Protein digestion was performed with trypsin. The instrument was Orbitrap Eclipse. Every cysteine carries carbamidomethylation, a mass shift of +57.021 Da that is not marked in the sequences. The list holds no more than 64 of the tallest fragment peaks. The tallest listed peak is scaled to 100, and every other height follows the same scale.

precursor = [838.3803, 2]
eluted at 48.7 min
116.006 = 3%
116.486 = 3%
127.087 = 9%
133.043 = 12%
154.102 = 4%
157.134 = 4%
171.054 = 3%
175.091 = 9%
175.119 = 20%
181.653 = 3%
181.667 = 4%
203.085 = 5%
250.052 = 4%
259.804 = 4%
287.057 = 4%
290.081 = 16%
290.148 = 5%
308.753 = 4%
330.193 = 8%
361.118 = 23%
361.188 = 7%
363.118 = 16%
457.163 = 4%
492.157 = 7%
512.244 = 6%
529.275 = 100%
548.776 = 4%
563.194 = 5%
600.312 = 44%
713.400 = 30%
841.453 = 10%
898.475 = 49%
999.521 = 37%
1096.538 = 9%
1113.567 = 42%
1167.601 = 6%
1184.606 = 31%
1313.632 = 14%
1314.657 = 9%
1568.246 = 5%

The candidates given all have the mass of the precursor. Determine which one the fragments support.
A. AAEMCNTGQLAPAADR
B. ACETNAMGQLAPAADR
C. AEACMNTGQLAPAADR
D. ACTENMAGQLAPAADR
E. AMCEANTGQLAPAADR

Candidate E.

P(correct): 0.99
Identified fragments: y1+ at 175.119 | y2+ at 290.148 | y3+ at 361.188 | y5+ at 529.275 | y6+ at 600.312 | y7+ at 713.400 | y8+ at 841.453 | y9+ at 898.475 | y10+ at 999.521 | y11+ at 1113.567 | y12+ at 1184.606 | y13+ at 1313.632 | b2+ at 203.085 | b3+ at 363.118 | b4+ at 492.157 | b5+ at 563.194 | y5-NH3+ at 512.244 | y11-NH3+ at 1096.538 | y11-NH3++ at 548.776 | a2+ at 175.091 | int(CE) at 290.081 | int(CEA) at 361.118 | imm(C(cam)) at 133.043